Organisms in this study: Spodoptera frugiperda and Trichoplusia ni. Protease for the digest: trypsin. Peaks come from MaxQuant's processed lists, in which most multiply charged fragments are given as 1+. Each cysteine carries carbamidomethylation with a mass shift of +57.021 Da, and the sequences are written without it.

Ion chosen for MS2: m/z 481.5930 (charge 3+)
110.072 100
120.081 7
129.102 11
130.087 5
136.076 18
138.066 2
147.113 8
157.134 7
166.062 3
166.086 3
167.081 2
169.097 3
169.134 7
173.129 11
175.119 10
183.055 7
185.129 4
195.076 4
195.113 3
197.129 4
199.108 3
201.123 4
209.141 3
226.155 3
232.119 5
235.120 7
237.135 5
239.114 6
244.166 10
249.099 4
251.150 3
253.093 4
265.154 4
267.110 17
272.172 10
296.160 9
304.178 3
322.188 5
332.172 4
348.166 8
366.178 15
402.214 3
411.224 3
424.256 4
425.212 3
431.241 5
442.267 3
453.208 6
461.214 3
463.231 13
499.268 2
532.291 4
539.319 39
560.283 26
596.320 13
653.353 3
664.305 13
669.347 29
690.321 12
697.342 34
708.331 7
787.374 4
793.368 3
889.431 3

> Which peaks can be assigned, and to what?
147.113 -> y1+ | 244.166 -> y2+ | 442.267 -> y4+ | 539.319 -> y5+ | 201.123 -> b2+ | 453.208 -> b4+ | 708.331 -> b7+ | 129.102 -> y1-H2O+ | 130.087 -> y1-NH3+ | 226.155 -> y2-H2O+ | 424.256 -> y4-H2O+ | 690.321 -> b7-H2O+ | 787.374 -> b8-H2O+ | 173.129 -> a2+ | 425.212 -> a4+ | 296.160 -> internal-PPT | 366.178 -> internal-LDH | 463.231 -> internal-LDHP | 110.072 -> imm. H

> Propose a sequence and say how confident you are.
SLDHPGTPVPPTPK - 99%

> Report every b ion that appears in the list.
b2, b4 and b7.